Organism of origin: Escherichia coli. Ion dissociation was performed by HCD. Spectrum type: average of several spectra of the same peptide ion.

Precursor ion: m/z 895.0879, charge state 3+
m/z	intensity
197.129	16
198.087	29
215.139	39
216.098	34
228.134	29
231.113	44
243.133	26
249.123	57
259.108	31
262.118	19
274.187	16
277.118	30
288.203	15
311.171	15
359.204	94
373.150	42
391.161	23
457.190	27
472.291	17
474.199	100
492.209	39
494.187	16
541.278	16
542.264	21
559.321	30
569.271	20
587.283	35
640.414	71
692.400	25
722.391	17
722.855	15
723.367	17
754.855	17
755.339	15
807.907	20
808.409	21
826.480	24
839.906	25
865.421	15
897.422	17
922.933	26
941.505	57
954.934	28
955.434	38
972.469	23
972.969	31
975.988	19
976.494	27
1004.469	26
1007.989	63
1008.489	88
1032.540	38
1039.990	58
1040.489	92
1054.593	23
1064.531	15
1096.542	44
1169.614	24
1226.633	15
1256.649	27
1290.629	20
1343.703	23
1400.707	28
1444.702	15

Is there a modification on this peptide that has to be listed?
Yes; oxidation on M13 and oxidation on M18.

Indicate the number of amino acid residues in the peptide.
Residues: 25.

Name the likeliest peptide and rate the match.
EFNTIAVDDGIAM(ox)GHGGM(ox)LYSLPSR
Conf.: 0.99

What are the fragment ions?
359.204 y3, 472.291 y4, 559.321 y5, 722.391 y6, 1096.542 y10, 1290.629 y12, 754.855 y14^2, 839.906 y16^2, 897.422 y17^2, 954.934 y18^2, 1004.469 y19^2, 1039.990 y20^2, 277.118 b2, 391.161 b3, 492.209 b4, 228.134 y4-17^2, 1032.540 y10-64, 1169.614 y11-64, 1226.633 y12-64, 1444.702 y14-64, 722.855 y14-64^2, 807.907 y16-64^2, 865.421 y17-64^2, 922.933 y18-64^2, 972.469 y19-64^2, 1007.989 y20-64^2, 259.108 b2-18, 373.150 b3-18, 474.199 b4-18, 587.283 b5-18, 249.123 a2, 723.367 y14-64^2 M+1, 808.409 y16-64^2 M+1, 955.434 y18^2 M+1, 972.969 y19-64^2 M+1, 1008.489 y20-64^2 M+1, 1040.489 y20^2 M+1

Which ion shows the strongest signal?
The signal at m/z 474.199 corresponds to b4-18, namely the first 4 residues (EFNT), charge 1+ after loss of water.

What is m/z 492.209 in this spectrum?
That peak, m/z 492.209, is b4: the first 4 residues (EFNT), charge 1+.

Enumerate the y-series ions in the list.
y3, y4, y5, y6, y10, y12, y14, y16, y17, y18, y19 and y20.